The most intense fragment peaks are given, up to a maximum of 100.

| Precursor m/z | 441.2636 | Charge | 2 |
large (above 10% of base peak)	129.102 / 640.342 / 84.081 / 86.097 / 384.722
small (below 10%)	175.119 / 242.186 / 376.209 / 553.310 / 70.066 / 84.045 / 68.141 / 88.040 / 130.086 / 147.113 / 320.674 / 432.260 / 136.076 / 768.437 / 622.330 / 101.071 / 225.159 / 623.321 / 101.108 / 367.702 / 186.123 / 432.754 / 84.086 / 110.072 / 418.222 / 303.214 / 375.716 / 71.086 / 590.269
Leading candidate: IKSSYKR
Match probability: 99%
Monoisotopic mass: 880.5131 Da | Share of listed intensity explained: 52% | Bond coverage: 5 of 6 | Measured neutral mass: 880.513 Da | Order not shown by the fragments: S4-Y5
What each peak is:
84.081 → immonium K-NH3
86.097 → immonium L/I
101.108 → immonium K
136.076 → immonium Y
175.119 → y(1)
225.159 → b(2)-NH3
242.186 → b(2)
303.214 → y(2)
320.674 → y(5) 2+
375.716 → y(6)-H2O 2+
376.209 → y(6)-NH3 2+
384.722 → y(6) 2+
432.260 → precursor-H2O 2+
432.754 → precursor-NH3 2+
553.310 → y(4)
622.330 → y(5)-H2O
623.321 → y(5)-NH3
640.342 → y(5)
768.437 → y(6)

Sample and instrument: Species listed for the study: Homo sapiens and Mus musculus. The digesting enzyme was trypsin. Tandem mass spectra were obtained on Q Exactive.